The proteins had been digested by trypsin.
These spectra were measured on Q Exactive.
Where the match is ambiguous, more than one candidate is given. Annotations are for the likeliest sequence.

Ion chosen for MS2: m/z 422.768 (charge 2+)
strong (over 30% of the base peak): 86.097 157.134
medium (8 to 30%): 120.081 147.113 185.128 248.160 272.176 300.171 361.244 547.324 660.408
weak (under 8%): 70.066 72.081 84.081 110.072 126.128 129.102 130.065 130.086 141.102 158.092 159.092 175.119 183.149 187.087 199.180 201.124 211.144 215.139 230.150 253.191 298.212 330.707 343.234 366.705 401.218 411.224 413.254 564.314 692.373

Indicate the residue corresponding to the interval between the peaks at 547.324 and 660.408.
That is a gap of 113.084, so it matches leucine or isoleucine (L/I) (residue mass 113.084).

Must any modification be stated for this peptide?
Modifications to report: none.

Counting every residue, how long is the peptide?
The peptide is 7 residues long.

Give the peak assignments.
84.081 is imm. K-NH3, 86.097 is imm. L/I, 129.102 is y1-H2O, 130.086 is y1-NH3, 147.113 is y1, 157.134 is a2, 159.092 is imm. W, 185.128 is b2, 215.139 is int LT, 230.150 is y2-H2O, 248.160 is y2, 272.176 is int LW-CO, 298.212 is b3, 300.171 is int LW, 330.707 is y5++, 343.234 is y3-H2O, 361.244 is y3, 401.218 is int WLT, 413.254 is int LLW, 547.324 is y4, 660.408 is y5

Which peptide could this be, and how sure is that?
ALLWLTK
Confidence: very strong, 99%

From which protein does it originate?
Regulator of microtubule dynamics protein 1 (FAM82B, E6ZI84), residues 280 to 286; the same sequence is also encoded elsewhere (other genes: 1).

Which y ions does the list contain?
y1, y2, y3, y4 and y5.